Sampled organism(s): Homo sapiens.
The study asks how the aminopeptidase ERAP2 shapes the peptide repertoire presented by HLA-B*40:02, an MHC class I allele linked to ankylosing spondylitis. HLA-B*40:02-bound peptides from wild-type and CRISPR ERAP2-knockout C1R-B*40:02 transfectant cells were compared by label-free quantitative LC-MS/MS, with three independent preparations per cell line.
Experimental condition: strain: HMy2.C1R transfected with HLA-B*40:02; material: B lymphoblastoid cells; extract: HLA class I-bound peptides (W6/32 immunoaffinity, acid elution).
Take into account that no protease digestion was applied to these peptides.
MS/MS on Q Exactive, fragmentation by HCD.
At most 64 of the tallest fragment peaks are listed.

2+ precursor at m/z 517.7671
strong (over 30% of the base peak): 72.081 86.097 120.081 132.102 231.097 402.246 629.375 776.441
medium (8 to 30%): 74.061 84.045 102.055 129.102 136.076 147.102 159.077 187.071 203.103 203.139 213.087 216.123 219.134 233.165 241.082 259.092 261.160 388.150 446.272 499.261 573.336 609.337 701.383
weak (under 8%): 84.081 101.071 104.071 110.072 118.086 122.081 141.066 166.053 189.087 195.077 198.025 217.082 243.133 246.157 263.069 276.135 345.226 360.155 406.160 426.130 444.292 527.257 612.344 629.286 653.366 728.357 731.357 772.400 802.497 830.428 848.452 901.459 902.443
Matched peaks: y(1) = 118.086, y(3) = 345.226, y(4) = 402.246, y(6) = 629.375, y(7) = 776.441, b(2) = 259.092, b(3) = 406.160, y(5)-NH3 = 499.261, y(6)-NH3 = 612.344, b(2)-H2O = 241.082, b(3)-H2O = 388.150, a(1) = 102.055, a(2) = 231.097, int FL-CO = 233.165, int FL = 261.160, imm(V) = 72.081, imm(E-H2O) = 84.045, imm(L/I) = 86.097, imm(F) = 120.081
ID: EEFLNGRAV, 99%
Precursor mass error: +0.4 ppm; Matched intensity: 61%; Cleavages seen: 5 of 8; Taxon: Homo sapiens; Precursor neutral mass: 1033.520 Da